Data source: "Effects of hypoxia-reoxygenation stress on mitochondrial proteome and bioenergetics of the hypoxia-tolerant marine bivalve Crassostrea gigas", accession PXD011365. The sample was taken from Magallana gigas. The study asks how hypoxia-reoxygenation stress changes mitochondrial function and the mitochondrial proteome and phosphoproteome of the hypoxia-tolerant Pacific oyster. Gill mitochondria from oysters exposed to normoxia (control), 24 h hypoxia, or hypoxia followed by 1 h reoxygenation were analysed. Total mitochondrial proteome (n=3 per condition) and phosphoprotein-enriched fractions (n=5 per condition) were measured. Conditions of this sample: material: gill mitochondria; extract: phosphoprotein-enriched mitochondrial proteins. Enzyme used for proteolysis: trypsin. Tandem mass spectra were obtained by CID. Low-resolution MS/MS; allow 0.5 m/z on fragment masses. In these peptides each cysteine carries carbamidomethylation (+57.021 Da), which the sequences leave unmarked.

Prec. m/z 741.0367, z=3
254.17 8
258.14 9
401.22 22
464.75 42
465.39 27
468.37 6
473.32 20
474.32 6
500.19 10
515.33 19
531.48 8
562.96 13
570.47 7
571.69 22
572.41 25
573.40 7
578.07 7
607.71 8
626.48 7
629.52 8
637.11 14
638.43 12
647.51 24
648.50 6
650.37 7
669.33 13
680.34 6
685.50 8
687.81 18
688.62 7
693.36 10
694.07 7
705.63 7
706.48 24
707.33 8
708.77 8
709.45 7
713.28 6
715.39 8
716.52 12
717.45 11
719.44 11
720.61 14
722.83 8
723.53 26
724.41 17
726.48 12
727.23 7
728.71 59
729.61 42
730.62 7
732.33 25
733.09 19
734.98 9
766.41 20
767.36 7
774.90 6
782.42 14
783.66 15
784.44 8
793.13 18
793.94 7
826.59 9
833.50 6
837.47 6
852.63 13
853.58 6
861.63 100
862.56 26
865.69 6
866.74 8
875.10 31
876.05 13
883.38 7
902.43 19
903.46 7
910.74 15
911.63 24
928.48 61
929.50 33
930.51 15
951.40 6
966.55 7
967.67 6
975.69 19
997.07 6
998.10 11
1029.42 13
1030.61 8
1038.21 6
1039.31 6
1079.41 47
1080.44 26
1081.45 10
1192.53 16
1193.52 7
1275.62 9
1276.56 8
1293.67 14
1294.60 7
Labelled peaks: 861.63 y16(2+), 928.48 y9, 728.71 y14(2+), 1079.41 b9, 464.75 y9(2+), 929.50 y9 13C, 875.10 b15(2+), 1080.44 b9 13C, 647.51 b11(2+), 401.22 b3, 473.32 y5, 766.41 b6, 975.69 y18(2+), 515.33 y10(2+), 793.13 y15(2+), 1192.53 b10, 1293.67 b11, 852.63 y16-H2O(2+), 562.96 y11-H2O(2+), 638.43 b11-H2O(2+), 716.52 y7, 500.19 b4, 1275.62 b11-H2O, 254.17 b2-H2O, 1276.56 b11-H2O 13C, 629.52 y12(2+), 966.55 y18-H2O(2+), 767.36 b6 13C, 1193.52 b10 13C, 1294.60 b11 13C, 474.32 y5 13C, 1038.21 b19(2+)
Sequences that fit:
* [+42.0106]-TQEVHEPTDITPDKDGGVIK 99%
Calculated monoisotopic mass: 2220.0910 Da | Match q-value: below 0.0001